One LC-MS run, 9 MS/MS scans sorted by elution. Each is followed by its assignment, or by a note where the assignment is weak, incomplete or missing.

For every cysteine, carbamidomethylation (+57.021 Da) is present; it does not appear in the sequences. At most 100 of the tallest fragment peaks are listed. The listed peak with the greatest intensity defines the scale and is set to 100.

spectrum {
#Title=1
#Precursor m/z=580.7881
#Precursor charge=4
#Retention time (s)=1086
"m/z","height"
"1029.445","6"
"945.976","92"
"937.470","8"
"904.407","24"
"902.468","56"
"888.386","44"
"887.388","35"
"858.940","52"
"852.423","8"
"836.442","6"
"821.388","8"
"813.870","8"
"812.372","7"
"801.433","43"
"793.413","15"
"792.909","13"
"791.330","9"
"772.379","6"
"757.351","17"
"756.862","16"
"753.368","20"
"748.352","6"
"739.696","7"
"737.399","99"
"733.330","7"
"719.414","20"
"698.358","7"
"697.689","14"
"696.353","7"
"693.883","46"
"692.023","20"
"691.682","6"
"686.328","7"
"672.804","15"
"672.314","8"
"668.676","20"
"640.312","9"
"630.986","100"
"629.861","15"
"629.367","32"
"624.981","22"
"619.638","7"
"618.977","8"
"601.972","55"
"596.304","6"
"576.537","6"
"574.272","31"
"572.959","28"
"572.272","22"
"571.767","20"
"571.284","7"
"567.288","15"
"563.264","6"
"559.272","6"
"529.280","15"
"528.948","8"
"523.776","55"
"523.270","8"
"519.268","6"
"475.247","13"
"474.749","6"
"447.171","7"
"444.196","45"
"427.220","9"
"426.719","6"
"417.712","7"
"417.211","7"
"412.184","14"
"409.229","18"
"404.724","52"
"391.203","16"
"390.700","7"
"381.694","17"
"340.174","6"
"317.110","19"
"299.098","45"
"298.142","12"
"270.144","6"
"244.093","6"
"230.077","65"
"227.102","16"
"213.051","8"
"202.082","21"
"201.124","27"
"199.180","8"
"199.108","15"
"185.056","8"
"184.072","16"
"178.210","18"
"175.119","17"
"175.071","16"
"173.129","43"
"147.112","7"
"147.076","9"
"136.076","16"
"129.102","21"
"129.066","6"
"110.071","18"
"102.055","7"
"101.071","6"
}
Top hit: NDSLSSDQSESVRPSPPKPHR
Confidence: confident
Mass error: +1.3 ppm
Backbone bonds with an ion: 11 of 20
Ions assigned: y1 (175.119); y3 (409.229); y11²⁺ (629.367); y12²⁺ (693.883); y13²⁺ (737.399); y14²⁺ (801.433); y15²⁺ (858.940); y15³⁺ (572.959); y16²⁺ (902.468); y16³⁺ (601.972); y17²⁺ (945.976); y17³⁺ (630.986); y18³⁺ (668.676); y19³⁺ (697.689); b2 (230.077); b3 (317.110); y14-NH3²⁺ (792.909); y17-NH3²⁺ (937.470); b2-NH3 (213.051); b3-H2O (299.098); b4-H2O (412.184); a2 (202.082); prec-NH3⁴⁺ (576.537); int(SS-CO) (147.076); int(SL-CO) (173.129); int(SS) (175.071); int(SL) (201.124); int(DQ) (244.093); imm(Q) (101.071); imm(E) (102.055); imm(H) (110.071); y11²⁺ M+1 (629.861); y14-NH3²⁺ M+1 (793.413)

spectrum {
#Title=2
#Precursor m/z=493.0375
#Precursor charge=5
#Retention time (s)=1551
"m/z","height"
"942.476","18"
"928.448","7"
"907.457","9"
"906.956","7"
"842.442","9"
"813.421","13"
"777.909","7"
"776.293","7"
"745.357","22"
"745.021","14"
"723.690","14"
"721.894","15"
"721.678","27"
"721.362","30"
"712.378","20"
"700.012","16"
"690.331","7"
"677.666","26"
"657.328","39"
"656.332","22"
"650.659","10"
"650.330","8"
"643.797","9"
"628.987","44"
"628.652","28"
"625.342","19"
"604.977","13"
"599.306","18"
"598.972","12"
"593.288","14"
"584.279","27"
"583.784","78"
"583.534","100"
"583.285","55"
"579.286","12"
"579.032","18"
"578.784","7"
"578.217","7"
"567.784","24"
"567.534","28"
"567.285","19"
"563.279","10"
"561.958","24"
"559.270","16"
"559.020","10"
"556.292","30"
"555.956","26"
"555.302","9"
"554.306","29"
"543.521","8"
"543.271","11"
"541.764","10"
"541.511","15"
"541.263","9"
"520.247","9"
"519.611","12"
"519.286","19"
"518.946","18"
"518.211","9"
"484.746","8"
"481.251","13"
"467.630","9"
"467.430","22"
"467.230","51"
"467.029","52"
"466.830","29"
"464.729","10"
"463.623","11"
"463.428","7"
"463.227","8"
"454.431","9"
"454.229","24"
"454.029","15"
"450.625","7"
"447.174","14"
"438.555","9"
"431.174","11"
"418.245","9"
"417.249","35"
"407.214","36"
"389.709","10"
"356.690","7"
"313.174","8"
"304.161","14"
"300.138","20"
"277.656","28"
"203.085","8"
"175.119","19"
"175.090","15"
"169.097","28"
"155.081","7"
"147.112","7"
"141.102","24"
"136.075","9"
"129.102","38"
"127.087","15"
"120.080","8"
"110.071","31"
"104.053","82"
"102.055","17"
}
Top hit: MPAMM(+15.99)AEELKKEQDTSAHLER
Confidence: possible
Could also be: MPAM(+15.99)MAEELKKEQDTSAHLER [possible]; M(+15.99)PAMMAEELKKEQDTSAHLER [unlikely]
Ions assigned for the leading candidate: y1 (175.119); y2 (304.161); y3 (417.249); y4 (554.306); y4²⁺ (277.656); y5 (625.342); y5²⁺ (313.174); y6 (712.378); y6²⁺ (356.690); y7 (813.421); y7²⁺ (407.214); y8 (928.448); y8²⁺ (464.729); y10²⁺ (593.288); y11²⁺ (657.328); y11³⁺ (438.555); y12²⁺ (721.362); y12³⁺ (481.251); y13²⁺ (777.909); y13³⁺ (518.946); y14²⁺ (842.442); y14³⁺ (561.958); y15²⁺ (906.956); y15³⁺ (604.977); y16²⁺ (942.476); y16³⁺ (628.652); y17³⁺ (677.666); y19³⁺ (745.021); y20⁵⁺ (466.830); b3 (300.138); b4 (431.174); b5 (578.217); y9-NH3²⁺ (520.247); y10-H2O²⁺ (584.279); int(PAMM(+15.99)) (447.174); int(PAMM(+15.99)A) (518.211); imm(E) (102.055); imm(M) (104.053); imm(H) (110.071); y3 M+1 (418.245); y20⁵⁺ M+1 (467.029); y20⁵⁺ M+2 (467.230); y20⁵⁺ M+3 (467.430); y13³⁺ M+1 (519.286); y4 M+1 (555.302); y16³⁺ M+1 (628.987); y19³⁺ M+1 (745.357); y15²⁺ M+1 (907.457)

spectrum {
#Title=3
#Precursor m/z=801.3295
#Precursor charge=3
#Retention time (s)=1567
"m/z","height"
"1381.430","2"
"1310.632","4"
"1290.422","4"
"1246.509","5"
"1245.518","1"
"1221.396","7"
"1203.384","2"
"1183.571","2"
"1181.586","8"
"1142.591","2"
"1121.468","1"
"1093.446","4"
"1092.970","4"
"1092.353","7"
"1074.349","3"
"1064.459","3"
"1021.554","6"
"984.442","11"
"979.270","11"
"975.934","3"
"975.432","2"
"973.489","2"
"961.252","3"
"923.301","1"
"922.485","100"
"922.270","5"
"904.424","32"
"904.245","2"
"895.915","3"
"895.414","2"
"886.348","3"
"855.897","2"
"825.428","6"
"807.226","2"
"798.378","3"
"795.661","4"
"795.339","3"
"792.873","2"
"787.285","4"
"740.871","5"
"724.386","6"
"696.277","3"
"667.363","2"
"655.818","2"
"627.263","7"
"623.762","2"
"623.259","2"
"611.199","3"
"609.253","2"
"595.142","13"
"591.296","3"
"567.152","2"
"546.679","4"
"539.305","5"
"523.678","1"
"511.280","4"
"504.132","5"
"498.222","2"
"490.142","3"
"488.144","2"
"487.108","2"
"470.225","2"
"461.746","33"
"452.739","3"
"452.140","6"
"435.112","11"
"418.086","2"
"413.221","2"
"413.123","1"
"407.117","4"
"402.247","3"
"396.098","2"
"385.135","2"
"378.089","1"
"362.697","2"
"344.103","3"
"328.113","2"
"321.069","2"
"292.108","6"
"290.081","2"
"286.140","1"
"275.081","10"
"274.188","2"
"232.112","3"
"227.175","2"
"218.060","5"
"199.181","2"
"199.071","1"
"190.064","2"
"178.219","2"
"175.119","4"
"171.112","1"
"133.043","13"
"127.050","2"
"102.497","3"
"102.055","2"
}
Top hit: CGGCCPDDGLECVPTGQHQVR
Confidence: confident
Mass error: -0.0 ppm
Backbone bonds with an ion: 20 of 20
Ions assigned: y1 (175.119); y2 (274.188); y3 (402.247); y4 (539.305); y5 (667.363); y6 (724.386); y6²⁺ (362.697); y7 (825.428); y7²⁺ (413.221); y8 (922.485); y8²⁺ (461.746); y9 (1021.554); y9²⁺ (511.280); y10 (1181.586); y10²⁺ (591.296); y11 (1310.632); y11²⁺ (655.818); y13²⁺ (740.871); y14²⁺ (798.378); y15²⁺ (855.897); y16²⁺ (904.424); y17²⁺ (984.442); y18²⁺ (1064.459); y19²⁺ (1092.970); y20²⁺ (1121.468); b2 (218.060); b3 (275.081); b4 (435.112); b5 (595.142); b7 (807.226); b9 (979.270); b10 (1092.353); b11 (1221.396); b12 (1381.430); y8-H2O²⁺ (452.739); y16-H2O²⁺ (895.414); y16-NH3²⁺ (895.915); y17-H2O²⁺ (975.432); y17-NH3²⁺ (975.934); b8-H2O (904.245); b9-H2O (961.252); b10-H2O (1074.349); b11-H2O (1203.384); a1 (133.043); a2 (190.064); a4 (407.117); a5 (567.152); prec-NH3³⁺ (795.661); int(GL) (171.112); int(DGL) (286.140); int(EC) (290.081); int(CC) (321.069); int(PDD) (328.113); int(GCC) (378.089); int(PDDG) (385.135); int(CPDD) (488.144); int(PDDGL) (498.222); int(PDDGLE) (627.263); imm(E) (102.055)

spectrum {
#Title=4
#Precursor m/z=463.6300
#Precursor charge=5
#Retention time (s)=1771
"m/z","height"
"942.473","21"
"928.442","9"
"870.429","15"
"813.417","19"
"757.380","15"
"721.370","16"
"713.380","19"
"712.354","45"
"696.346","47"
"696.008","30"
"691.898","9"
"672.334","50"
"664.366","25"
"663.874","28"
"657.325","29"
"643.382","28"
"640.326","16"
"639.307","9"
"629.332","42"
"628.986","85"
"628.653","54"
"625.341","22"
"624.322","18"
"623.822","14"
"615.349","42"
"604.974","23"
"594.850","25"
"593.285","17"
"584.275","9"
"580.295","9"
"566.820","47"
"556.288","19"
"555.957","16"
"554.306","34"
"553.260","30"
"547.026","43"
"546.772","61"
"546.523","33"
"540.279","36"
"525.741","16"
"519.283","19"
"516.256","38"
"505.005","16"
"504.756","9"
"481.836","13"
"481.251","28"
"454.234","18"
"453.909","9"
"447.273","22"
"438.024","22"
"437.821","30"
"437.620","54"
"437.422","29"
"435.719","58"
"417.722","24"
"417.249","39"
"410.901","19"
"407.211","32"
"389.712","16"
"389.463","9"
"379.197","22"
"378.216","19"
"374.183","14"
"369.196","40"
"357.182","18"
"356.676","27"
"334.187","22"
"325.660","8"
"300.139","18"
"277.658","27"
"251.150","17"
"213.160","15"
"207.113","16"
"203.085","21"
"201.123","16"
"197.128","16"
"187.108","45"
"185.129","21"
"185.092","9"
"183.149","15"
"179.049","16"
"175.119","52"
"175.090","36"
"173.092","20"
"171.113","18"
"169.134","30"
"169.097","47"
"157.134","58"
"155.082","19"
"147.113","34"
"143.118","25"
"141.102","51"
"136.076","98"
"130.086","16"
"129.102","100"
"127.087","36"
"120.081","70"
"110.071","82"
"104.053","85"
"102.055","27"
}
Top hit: PAMMAEELKKEQDTSAHLER
Confidence: confident
Mass error: +1.9 ppm
Backbone bonds with an ion: 13 of 19
Ions assigned: y1 (175.119); y3 (417.249); y4 (554.306); y4²⁺ (277.658); y5 (625.341); y7 (813.417); y7²⁺ (407.211); y8 (928.442); y10²⁺ (593.285); y11²⁺ (657.325); y12²⁺ (721.370); y12³⁺ (481.251); y15³⁺ (604.974); y16²⁺ (942.473); y16³⁺ (628.653); y17³⁺ (672.334); b2 (169.097); b3 (300.139); y10-H2O²⁺ (584.275); b10-H2O²⁺ (556.288); a2 (141.102); imm(E) (102.055); imm(M) (104.053); imm(H) (110.071); y16³⁺ M+1 (628.986)

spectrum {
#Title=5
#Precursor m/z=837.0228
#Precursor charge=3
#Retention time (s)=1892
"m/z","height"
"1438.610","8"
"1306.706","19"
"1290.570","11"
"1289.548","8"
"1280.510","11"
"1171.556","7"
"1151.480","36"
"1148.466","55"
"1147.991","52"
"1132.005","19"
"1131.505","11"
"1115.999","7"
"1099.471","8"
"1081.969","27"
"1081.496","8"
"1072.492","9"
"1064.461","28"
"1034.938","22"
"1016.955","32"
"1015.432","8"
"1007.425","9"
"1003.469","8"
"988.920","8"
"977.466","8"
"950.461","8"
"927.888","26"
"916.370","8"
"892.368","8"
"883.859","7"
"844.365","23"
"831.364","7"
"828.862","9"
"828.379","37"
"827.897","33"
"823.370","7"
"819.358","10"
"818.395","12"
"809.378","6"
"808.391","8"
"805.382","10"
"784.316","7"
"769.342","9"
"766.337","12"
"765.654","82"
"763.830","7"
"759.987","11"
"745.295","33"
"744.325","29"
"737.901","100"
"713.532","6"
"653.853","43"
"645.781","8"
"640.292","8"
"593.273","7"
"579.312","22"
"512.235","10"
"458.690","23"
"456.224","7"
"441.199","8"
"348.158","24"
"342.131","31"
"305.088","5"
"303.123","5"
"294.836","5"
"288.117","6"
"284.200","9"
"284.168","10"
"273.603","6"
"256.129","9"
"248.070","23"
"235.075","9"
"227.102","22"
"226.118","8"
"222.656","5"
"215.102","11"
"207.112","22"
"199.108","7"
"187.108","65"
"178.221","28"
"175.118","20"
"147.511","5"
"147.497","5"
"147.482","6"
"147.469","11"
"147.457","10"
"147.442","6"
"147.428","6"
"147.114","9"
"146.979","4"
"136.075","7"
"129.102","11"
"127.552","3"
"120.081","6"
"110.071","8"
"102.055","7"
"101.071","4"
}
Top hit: DVPEDVAQEM(+15.99)VESGYVCEGDHK
Confidence: confident
Mass error: +1.8 ppm
Backbone bonds with an ion: 15 of 21
Ions assigned: y1 (147.114); y2 (284.168); y4 (456.224); y6 (745.295); y7 (844.365); y8 (1007.425); y9 (1064.461); y10 (1151.480); y11 (1280.510); y13²⁺ (763.830); y15²⁺ (892.368); y16²⁺ (927.888); y18²⁺ (1034.938); y19²⁺ (1099.471); y20²⁺ (1147.991); y20³⁺ (765.654); b2 (215.102); b4 (441.199); y1-H2O (129.102); y15-NH3²⁺ (883.859); y20-CH4SO²⁺ (1115.999); a2 (187.108); prec-NH3³⁺ (831.364); int(PED) (342.131); int(PEDVA) (512.235); int(PEDVAQ) (640.292); imm(Q) (101.071); imm(E) (102.055); imm(H) (110.071); imm(Y) (136.075)

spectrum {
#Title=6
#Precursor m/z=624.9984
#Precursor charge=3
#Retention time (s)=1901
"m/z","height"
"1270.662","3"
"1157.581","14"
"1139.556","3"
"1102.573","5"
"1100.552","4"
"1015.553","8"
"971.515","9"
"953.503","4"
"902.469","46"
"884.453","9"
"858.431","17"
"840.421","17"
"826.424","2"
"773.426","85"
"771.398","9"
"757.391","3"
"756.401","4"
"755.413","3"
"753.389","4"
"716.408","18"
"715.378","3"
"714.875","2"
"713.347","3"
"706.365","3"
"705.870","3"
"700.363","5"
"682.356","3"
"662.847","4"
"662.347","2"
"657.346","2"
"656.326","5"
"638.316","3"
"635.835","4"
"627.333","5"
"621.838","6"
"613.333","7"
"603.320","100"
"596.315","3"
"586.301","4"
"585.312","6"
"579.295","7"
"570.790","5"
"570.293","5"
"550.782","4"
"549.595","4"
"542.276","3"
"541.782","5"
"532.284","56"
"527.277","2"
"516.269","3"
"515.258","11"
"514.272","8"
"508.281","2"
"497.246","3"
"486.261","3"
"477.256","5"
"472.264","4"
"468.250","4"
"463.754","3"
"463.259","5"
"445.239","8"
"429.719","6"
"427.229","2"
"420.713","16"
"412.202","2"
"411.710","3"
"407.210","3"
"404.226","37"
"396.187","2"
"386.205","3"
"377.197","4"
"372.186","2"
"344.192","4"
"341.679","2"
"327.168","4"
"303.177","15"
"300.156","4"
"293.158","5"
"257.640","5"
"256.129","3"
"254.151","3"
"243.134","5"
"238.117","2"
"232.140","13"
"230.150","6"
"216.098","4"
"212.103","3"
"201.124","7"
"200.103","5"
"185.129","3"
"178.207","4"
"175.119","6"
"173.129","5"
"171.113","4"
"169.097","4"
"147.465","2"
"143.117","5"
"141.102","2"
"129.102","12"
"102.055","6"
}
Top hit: TKNTPASASLEGLAQTAGR
Confidence: confident
Mass error: +1.7 ppm
Backbone bonds with an ion: 16 of 18
Ions assigned: y1 (175.119); y2 (232.140); y3 (303.177); y4 (404.226); y5 (532.284); y6 (603.320); y7 (716.408); y8 (773.426); y9 (902.469); y10 (1015.553); y10²⁺ (508.281); y15²⁺ (714.875); b2 (230.150); b3 (344.192); b4 (445.239); b6 (613.333); b7 (700.363); b8 (771.398); b8²⁺ (386.205); b9 (858.431); b9²⁺ (429.719); b10 (971.515); b10²⁺ (486.261); b11 (1100.552); b11²⁺ (550.782); b12 (1157.581); b12²⁺ (579.295); b13 (1270.662); b13²⁺ (635.835); y5-H2O (514.272); y5-NH3 (515.258); y5-H2O²⁺ (257.640); y6-H2O (585.312); y6-H2O²⁺ (293.158); y8-H2O (755.413); y8-NH3 (756.401); y9-H2O (884.453); y14-H2O²⁺ (657.346); y15-H2O²⁺ (705.870); y15-NH3²⁺ (706.365); b3-NH3 (327.168); b4-H2O (427.229); b7-H2O (682.356); b7-H2O²⁺ (341.679); b8-H2O (753.389); b8-H2O²⁺ (377.197); b9-H2O (840.421); b9-H2O²⁺ (420.713); b10-H2O (953.503); b10-H2O²⁺ (477.256); b11-H2O²⁺ (541.782); b12-H2O²⁺ (570.293); b14-H2O²⁺ (662.347); b14-NH3²⁺ (662.847); int(PA-CO) (141.102); int(GL-CO) (143.117); int(PA) (169.097); int(GL) (171.113); int(SL-CO) (173.129); int(LA) (185.129); int(AQ) (200.103); int(SL) (201.124); int(NT) (216.098); int(PAS-H2O) (238.117); int(LE) (243.134); int(PAS) (256.129); int(LEG) (300.156); int(AQTA) (372.186); int(PASASL) (527.277); imm(E) (102.055); y5-NH3 M+1 (516.269); b11-H2O²⁺ M+1 (542.276); b12-H2O²⁺ M+1 (570.790)

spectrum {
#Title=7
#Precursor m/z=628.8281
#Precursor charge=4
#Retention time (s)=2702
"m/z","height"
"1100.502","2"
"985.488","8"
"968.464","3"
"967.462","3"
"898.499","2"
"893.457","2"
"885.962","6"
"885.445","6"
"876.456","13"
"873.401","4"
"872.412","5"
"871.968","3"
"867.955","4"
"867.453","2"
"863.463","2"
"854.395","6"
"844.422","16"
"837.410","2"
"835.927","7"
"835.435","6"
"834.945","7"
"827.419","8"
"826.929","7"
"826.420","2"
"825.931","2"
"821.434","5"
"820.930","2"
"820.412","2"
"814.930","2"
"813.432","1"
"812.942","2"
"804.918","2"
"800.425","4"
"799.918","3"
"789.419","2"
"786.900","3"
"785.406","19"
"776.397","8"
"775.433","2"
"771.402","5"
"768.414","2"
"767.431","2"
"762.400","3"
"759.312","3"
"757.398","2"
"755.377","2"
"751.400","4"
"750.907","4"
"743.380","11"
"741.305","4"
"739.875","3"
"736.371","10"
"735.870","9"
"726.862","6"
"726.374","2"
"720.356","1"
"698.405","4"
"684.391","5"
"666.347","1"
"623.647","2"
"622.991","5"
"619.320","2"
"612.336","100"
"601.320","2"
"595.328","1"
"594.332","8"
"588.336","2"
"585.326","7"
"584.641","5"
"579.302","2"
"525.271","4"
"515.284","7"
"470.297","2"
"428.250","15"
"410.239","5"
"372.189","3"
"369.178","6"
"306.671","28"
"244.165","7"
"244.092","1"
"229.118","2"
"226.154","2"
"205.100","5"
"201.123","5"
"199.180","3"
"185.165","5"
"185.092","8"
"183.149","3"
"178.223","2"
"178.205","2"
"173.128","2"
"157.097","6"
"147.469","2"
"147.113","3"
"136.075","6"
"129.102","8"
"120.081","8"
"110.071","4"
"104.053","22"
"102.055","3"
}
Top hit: ENKEEELIDKLEVVTMPSPSPK
Confidence: confident
Mass error: +2.2 ppm
Backbone bonds with an ion: 15 of 21
Ions assigned: y1 (147.113); y2 (244.165); y4 (428.250); y5 (515.284); y6 (612.336); y6²⁺ (306.671); y7 (743.380); y8 (844.422); y15²⁺ (820.930); y16³⁺ (585.326); b2 (244.092); b3 (372.189); b6 (759.312); b7 (872.412); b8 (985.488); b9 (1100.502); b12²⁺ (735.870); b13²⁺ (785.406); b14²⁺ (834.945); b15²⁺ (885.445); b21³⁺ (789.419); y1-H2O (129.102); y2-H2O (226.154); y3-H2O²⁺ (157.097); y4-H2O (410.239); y6-H2O (594.332); y8-H2O (826.420); y8-NH3 (827.419); b6-H2O (741.305); b7-H2O (854.395); b8-H2O (967.462); b8-NH3 (968.464); b12-H2O²⁺ (726.862); b13-H2O²⁺ (776.397); b14-H2O²⁺ (825.931); b15-H2O²⁺ (876.456); a1 (102.055); int(VT-CO) (173.128); int(PS) (185.092); int(VT) (201.123); int(ID) (229.118); int(PSPS) (369.178); int(LIDK) (470.297); imm(M) (104.053); y6-H2O M+1 (595.328); b12²⁺ M+1 (736.371); b14²⁺ M+1 (835.435); b14²⁺ M+2 (835.927); b7 M+1 (873.401)

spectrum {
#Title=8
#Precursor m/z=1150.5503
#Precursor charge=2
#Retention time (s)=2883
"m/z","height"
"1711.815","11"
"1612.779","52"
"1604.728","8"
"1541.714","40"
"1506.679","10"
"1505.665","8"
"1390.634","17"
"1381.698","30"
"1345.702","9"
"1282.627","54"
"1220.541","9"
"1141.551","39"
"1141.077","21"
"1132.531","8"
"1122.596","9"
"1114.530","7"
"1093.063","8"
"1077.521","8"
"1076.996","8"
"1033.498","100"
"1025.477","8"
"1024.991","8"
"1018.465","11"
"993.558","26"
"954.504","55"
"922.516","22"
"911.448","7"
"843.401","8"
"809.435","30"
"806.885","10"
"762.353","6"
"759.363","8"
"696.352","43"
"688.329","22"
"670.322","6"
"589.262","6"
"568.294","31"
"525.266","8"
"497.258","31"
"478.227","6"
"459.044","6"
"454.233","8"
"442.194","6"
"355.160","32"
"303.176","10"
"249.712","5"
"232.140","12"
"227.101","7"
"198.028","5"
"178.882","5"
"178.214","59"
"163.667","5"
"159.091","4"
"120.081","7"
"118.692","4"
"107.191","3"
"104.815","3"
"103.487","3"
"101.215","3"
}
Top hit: FSPEQVACVCEALLQAGHAGR
Confidence: confident
Mass error: +1.0 ppm
Backbone bonds with an ion: 15 of 20
Ions assigned: y2 (232.140); y3 (303.176); y5 (497.258); y6 (568.294); y7 (696.352); y8 (809.435); y9 (922.516); y10 (993.558); y11 (1122.596); y12 (1282.627); y13 (1381.698); y14 (1541.714); y15 (1612.779); y15²⁺ (806.885); y16 (1711.815); y19²⁺ (1033.498); b5 (589.262); b6 (688.329); b7 (759.363); b9 (1018.465); b14 (1604.728); y14-H2O²⁺ (762.353); y17-H2O²⁺ (911.448); y19-NH3²⁺ (1024.991); b6-H2O (670.322); prec-H2O²⁺ (1141.551); int(PE) (227.101); int(PEQ) (355.160); int(SPEQ) (442.194); int(PEQV) (454.233); int(PEQVA) (525.266); imm(F) (120.081); y19-NH3²⁺ M+1 (1025.477)

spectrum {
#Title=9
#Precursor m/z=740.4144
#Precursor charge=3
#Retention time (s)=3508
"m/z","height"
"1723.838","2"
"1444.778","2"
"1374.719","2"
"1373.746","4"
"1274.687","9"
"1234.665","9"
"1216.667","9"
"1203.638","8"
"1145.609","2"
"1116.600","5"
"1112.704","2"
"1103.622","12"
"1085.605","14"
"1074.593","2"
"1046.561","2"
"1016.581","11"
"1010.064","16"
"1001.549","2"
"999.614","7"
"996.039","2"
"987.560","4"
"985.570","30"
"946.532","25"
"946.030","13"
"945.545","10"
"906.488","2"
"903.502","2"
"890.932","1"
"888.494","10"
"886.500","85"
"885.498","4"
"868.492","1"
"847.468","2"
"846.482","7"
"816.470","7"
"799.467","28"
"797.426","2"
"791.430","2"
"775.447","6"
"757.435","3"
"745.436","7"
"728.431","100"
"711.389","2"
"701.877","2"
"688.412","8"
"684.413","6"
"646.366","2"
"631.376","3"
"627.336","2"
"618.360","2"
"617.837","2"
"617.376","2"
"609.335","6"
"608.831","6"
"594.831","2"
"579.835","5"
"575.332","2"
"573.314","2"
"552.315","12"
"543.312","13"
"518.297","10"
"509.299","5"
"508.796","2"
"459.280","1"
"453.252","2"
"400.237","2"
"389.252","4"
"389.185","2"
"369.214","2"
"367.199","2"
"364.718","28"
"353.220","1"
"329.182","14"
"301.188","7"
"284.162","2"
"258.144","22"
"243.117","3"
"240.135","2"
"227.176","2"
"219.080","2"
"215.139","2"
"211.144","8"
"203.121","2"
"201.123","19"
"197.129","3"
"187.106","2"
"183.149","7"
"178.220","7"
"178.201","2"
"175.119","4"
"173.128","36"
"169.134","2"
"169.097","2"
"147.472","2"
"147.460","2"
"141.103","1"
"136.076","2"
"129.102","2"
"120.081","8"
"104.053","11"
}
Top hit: SLGAPVLHAVASMVSAPLETLR
Confidence: confident
Mass error: +3.2 ppm
Backbone bonds with an ion: 17 of 21
Ions assigned: y1 (175.119); y3 (389.252); y4 (518.297); y5 (631.376); y6 (728.431); y6²⁺ (364.718); y7 (799.467); y7²⁺ (400.237); y8 (886.500); y9 (985.570); y10 (1116.600); y11 (1203.638); y12 (1274.687); y13 (1373.746); y14 (1444.778); y15²⁺ (791.430); y18²⁺ (946.030); y20²⁺ (1010.064); b2 (201.123); b3 (258.144); b4 (329.182); b8 (775.447); b9 (846.482); b10 (945.545); b11 (1016.581); b11²⁺ (508.796); b12 (1103.622); b12²⁺ (552.315); b13 (1234.665); b13²⁺ (617.837); y8-H2O (868.492); y17-H2O²⁺ (888.494); y20-NH3²⁺ (1001.549); b3-H2O (240.135); b8-H2O (757.435); b12-H2O (1085.605); b12-H2O²⁺ (543.312); b13-H2O (1216.667); b13-H2O²⁺ (608.831); b15-H2O²⁺ (701.877); a2 (173.128); a4 (301.188); int(AP-CO) (141.103); int(AP) (169.097); int(PV-CO) (169.134); int(PL-CO) (183.149); int(VS) (187.106); int(PV) (197.129); int(PL) (211.144); int(TL) (215.139); int(SM) (219.080); int(SAPL) (369.214); int(VASM) (389.185); int(PVLHAV) (617.376); imm(M) (104.053); b13-H2O²⁺ M+1 (609.335); y18²⁺ M+1 (946.532)

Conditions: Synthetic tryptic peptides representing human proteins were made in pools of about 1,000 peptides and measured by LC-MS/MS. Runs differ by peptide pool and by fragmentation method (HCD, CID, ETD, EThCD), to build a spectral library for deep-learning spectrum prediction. Sample details: run type: standard; material: synthetic tryptic peptide pool. Setup: Orbitrap Fusion ETD, HCD. Source: synthetic peptides.